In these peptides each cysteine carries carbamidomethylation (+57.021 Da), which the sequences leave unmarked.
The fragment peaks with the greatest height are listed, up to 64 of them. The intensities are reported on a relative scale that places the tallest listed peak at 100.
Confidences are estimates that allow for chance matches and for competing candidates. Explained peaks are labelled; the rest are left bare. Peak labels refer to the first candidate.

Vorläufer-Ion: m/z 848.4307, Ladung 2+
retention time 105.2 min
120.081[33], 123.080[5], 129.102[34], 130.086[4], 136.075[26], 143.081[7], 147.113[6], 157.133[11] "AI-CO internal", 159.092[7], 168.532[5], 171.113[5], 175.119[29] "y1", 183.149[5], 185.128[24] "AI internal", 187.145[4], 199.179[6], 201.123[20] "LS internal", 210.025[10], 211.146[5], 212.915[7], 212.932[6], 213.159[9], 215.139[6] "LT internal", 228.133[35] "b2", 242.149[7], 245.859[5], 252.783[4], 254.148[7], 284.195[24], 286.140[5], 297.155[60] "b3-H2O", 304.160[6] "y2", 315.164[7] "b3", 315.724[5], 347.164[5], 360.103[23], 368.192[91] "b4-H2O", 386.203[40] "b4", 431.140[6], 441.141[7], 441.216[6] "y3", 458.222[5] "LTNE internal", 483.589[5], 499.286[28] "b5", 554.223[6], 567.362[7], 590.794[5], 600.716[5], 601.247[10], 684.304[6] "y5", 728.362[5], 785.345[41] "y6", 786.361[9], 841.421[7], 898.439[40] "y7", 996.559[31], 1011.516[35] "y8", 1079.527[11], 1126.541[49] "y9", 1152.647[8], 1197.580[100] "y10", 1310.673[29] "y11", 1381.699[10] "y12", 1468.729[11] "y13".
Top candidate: [Carbamyl]-ALSAIADLLTNEHER
Conf.: 90%
Modifications: carbamylation on the N-terminus; Monoisotopic mass: 1694.8588 Da; Error: -7.0 ppm; Intensity explained: 64%; Bonds covered: 12 of 14; Species: Homo sapiens; Measured neutral mass: 1694.847 Da; Order not fixed by the main ion series: A1-L2, N11-E12

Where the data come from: Species: Homo sapiens. Recorded for this sample: material: lung tissue; clinical group: lung adenocarcinoma tumor; method: nanoLC-MS/MS, Q Exactive Plus, data-dependent, label-free. Enzyme: trypsin. Ions fragmented via HCD.